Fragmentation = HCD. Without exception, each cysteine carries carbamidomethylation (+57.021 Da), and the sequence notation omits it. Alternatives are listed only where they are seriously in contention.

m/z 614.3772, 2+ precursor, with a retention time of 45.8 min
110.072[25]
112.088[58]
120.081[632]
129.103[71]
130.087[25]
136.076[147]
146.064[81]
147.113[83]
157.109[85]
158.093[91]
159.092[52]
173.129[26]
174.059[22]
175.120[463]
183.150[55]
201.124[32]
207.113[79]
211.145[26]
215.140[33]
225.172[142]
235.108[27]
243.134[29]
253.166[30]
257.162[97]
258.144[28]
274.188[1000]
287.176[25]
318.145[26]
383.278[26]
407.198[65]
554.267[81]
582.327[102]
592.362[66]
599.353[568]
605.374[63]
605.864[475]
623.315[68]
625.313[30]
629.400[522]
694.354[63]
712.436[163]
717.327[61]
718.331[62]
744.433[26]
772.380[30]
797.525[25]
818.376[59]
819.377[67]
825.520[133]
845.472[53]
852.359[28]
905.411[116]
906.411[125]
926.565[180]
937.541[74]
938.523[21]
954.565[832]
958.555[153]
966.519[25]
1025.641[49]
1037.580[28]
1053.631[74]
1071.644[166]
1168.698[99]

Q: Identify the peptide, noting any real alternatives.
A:
#1 RILTDILEVR (prob. 99%)

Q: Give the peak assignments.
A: 175.120 = y1, 274.188 = y2, 629.400 = y5, 744.433 = y6, 845.472 = y7, 958.555 = y8, 1071.644 = y9, 383.278 = b3, 599.353 = b5, 712.436 = b6, 825.520 = b7, 954.565 = b8, 1053.631 = b9, 157.109 = y1-H2O, 158.093 = y1-NH3, 257.162 = y2-NH3, 253.166 = b2-NH3, 582.327 = b5-NH3, 937.541 = b8-NH3, 797.525 = a7, 926.565 = a8, 1025.641 = a9, 605.374 = precursor-H2O(2+), 605.864 = precursor-NH3(2+), 215.140 = LT internal, 243.134 = LE internal, 112.088 = imm(R-NH3)

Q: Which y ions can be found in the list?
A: y1, y2, y5, y6, y7, y8 and y9.